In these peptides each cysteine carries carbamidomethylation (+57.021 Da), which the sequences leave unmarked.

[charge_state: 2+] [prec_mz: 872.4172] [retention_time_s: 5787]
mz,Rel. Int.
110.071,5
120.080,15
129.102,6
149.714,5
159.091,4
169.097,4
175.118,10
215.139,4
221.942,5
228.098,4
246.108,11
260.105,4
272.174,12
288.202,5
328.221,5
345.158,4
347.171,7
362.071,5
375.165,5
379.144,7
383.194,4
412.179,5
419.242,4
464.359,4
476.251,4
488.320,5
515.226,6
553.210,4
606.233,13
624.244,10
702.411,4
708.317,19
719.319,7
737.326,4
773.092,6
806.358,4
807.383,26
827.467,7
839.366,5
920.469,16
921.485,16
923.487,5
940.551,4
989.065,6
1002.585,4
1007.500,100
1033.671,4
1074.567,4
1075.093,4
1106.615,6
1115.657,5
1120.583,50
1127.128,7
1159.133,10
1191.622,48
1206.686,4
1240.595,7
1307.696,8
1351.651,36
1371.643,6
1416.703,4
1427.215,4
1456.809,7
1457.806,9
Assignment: SGTFCAISIVCEMLR (prob. 0.99)
Modified residues: only the fixed ones; Formula: C73H122N20O23S3; Calculated monoisotopic mass: 1742.8154 Da; Error: +2.6 ppm; Observed mass: 1742.820 Da
Fragment matches:
* 120.080 = Imm-F
* 175.118 = y(1)+
* 228.098 = b(3)-H2O+
* 246.108 = b(3)+
* 260.105 = int VC
* 288.202 = y(2)+
* 345.158 = int CAI
* 375.165 = b(4)-H2O+
* 379.144 = int FCA
* 419.242 = y(3)+
* 553.210 = b(5)+
* 606.233 = b(6)-H2O+
* 624.244 = b(6)+
* 708.317 = y(5)+
* 719.319 = b(7)-H2O+
* 737.326 = b(7)+
* 807.383 = y(6)+
* 920.469 = y(7)+
* 1007.500 = y(8)+
* 1120.583 = y(9)+
* 1191.622 = y(10)+
* 1351.651 = y(11)+

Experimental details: Sample from Homo sapiens. Experimental condition: strain: U2OS; material: cells; genotype: overexpression of TMEM55B-GFP; extract: GFP immunoprecipitation, gel bands. Proteolysis: trypsin. Measured on Orbitrap Fusion Lumos (HCD).